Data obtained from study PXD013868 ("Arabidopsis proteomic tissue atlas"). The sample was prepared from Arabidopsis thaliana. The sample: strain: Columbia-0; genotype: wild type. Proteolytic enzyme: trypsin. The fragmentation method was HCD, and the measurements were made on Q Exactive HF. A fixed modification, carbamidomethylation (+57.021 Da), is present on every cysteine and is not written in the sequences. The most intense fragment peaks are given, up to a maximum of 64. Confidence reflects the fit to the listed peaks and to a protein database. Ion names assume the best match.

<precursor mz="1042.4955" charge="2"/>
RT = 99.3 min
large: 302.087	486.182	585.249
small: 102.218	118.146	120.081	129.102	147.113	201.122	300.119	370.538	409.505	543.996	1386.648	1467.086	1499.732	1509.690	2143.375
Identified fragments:
mz,ion
129.102,y1-H2O
147.113,y1
300.119,b3
486.182,b5
585.249,b6
1386.648,y11
1499.732,y12
Leading candidate: [Acetyl]-AGEGEVIACHTLEVWNEK
Certainty: 0.90
Formula: C90H138N24O31S | Calculated monoisotopic mass: 2082.9681 Da | Error: +4.0 ppm | Intensity explained: 40% | Backbone bonds with an ion: 5 of 17 | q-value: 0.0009 | From protein: Thioredoxin H5 (TRX5, Q39241) | Residues: 2-19 | Protein's organism: Arabidopsis thaliana | Stretches of unproven order: A1-E3, G4-E5, A8-E17